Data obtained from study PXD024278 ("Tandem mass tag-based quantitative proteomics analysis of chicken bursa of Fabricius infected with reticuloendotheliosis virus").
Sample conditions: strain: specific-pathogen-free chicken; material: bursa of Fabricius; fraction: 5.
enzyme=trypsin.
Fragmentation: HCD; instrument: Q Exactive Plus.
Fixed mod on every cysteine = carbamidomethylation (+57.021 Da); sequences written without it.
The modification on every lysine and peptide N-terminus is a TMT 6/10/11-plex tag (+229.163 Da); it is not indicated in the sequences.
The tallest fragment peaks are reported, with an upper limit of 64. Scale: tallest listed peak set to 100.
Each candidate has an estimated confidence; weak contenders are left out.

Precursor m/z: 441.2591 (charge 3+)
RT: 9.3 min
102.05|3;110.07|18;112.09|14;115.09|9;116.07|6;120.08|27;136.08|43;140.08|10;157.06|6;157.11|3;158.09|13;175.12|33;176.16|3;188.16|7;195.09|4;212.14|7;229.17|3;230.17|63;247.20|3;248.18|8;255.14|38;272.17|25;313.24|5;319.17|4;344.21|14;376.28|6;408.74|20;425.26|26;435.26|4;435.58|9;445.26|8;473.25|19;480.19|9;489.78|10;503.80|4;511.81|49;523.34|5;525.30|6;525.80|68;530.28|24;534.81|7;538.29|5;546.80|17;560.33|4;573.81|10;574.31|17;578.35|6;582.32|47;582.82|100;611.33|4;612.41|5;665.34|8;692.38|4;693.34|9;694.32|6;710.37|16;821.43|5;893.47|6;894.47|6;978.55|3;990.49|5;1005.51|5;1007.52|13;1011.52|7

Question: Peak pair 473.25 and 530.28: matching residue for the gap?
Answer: The two peaks differ by 57.03; this matches glycine (G), residue mass 57.02.

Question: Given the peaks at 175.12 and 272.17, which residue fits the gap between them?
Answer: Here the gap is 97.05, a match for proline (P) with its residue mass of 97.05.

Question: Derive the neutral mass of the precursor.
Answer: First m/z − 1.00728, then × 3: 1320.755 Da.

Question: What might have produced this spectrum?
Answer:
1. NEGYKPR (confident)

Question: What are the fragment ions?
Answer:
* 102.05 = imm. E
* 112.09 = imm. R-NH3
* 136.08 = imm. Y
* 157.11 = y1-H2O
* 158.09 = y1-NH3
* 175.12 = y1
* 230.17 = cleaved tag
* 255.14 = y2-NH3
* 272.17 = y2
* 344.21 = b1
* 425.26 = y5++
* 435.26 = prec-H2O+++
* 435.58 = prec-NH3+++
* 445.26 = a2
* 473.25 = b2
* 489.78 = y6++
* 525.80 = b5++
* 530.28 = b3
* 578.35 = int(GYK)
* 665.34 = a4
* 693.34 = b4
* 978.55 = y6

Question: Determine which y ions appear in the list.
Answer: y1, y2, y5 and y6.

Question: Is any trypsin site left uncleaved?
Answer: There are none.